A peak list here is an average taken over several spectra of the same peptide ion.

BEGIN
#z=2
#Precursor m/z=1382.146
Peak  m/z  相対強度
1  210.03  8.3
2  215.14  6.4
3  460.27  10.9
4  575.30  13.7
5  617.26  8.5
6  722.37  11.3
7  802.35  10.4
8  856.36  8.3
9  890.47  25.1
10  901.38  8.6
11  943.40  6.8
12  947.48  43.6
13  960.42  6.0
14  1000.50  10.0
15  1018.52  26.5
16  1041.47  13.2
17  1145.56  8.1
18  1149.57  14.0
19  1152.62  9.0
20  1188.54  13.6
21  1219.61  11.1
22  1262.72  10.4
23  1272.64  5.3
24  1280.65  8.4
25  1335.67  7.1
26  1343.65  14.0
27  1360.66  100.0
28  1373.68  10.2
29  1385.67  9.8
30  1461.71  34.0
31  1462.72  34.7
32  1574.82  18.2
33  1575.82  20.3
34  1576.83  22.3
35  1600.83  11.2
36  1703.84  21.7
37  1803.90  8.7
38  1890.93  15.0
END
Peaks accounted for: [(460.27, "y4"), (575.30, "y5"), (722.37, "y6"), (890.47, "y8"), (947.48, "y9"), (1018.52, "y10"), (1149.57, "y11"), (1462.72, "y14"), (1575.82, "y15"), (1803.90, "y17"), (1890.93, "y18"), (617.26, "b6"), (802.35, "b8"), (960.42, "b10"), (1188.54, "b12"), (1000.50, "y10-H2O"), (1343.65, "y13-H2O"), (856.36, "b9-NH3"), (943.40, "b10-NH3"), (1041.47, "b11-H2O"), (215.14, "int(LT)"), (1576.83, "y15 isotope")]
Hits:
1. AMIDGEANASVELTPN[Deamidated]MAGPAFDALEK - leaning, 65%
2. AMIDGEAN[Deamidated]ASVELTPNMAGPAFDALEK - doubtful, 30%
The fragments leave the site open.

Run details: Source species: Escherichia coli. Fragmentation was done with HCD.